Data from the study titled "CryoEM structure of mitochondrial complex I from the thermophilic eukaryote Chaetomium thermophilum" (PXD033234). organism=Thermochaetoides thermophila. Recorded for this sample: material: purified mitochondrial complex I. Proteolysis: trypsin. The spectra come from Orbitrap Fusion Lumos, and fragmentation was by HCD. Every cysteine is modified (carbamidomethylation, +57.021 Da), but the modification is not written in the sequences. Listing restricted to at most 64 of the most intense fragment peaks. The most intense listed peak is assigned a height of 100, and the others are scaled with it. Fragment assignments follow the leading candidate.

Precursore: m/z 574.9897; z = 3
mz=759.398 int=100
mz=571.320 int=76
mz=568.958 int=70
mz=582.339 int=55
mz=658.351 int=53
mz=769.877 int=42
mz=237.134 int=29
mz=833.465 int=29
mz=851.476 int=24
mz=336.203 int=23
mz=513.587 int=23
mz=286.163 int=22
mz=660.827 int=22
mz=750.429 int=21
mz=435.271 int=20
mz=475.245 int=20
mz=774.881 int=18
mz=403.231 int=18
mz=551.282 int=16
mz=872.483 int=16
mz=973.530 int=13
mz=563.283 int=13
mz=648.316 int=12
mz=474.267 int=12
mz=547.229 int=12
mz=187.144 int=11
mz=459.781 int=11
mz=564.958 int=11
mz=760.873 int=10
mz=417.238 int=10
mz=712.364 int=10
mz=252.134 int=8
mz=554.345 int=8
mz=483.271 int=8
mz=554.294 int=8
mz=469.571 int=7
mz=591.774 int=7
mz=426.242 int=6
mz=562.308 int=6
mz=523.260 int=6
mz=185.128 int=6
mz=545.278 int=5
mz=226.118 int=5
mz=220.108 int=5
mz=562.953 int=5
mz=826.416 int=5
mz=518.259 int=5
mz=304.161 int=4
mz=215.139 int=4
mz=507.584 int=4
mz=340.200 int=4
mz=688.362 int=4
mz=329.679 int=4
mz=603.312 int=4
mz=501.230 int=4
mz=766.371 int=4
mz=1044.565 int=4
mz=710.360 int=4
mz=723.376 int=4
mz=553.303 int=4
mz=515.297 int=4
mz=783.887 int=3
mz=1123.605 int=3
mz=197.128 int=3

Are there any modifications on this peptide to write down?
No, nothing to report.

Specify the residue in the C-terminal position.
Arginine, i.e. R.

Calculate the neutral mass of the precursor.
Multiplying (m/z − 1.00728) by 3 gives a neutral mass of 1721.947 Da.

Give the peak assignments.
304.161 y2 +ER | 474.267 y4 +GL | 571.320 y5 +P | 286.163 y5(2+) | 658.351 y6 +S | 329.679 y6(2+) | 759.398 y7 +T | 872.483 y8 +I | 973.530 y9 +T | 1044.565 y10 +A | 237.134 b2 +VH | 336.203 b3 +V | 435.271 b4 +V | 582.339 b5 +F | 340.200 b6(2+) +P | 750.429 b7 +A | 851.476 b8 +T | 426.242 b8(2+) | 553.303 y5-H2O | 554.294 y5-NH3 | 1123.605 y11-H2O | 562.308 y11-H2O(2+) | 833.465 b8-H2O | 554.345 a5 | 187.144 int(TI-CO) | 197.128 int(TI-H2O) | 215.139 int(TI) | 483.271 int(HVVF)

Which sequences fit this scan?
VHVVFPATITSPGLER [0.99]

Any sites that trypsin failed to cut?
It has none.

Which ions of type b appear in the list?
b2, b3, b4, b5, b6, b7 and b8.

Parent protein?
3-dehydrosphinganine reductase (CTHT_0022810, G0S4H2, Chaetomium thermophilum), residues 206 to 221.

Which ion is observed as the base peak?
The peak at m/z 759.398 is y7: the last 7 residues (TSPGLER), charge 1+.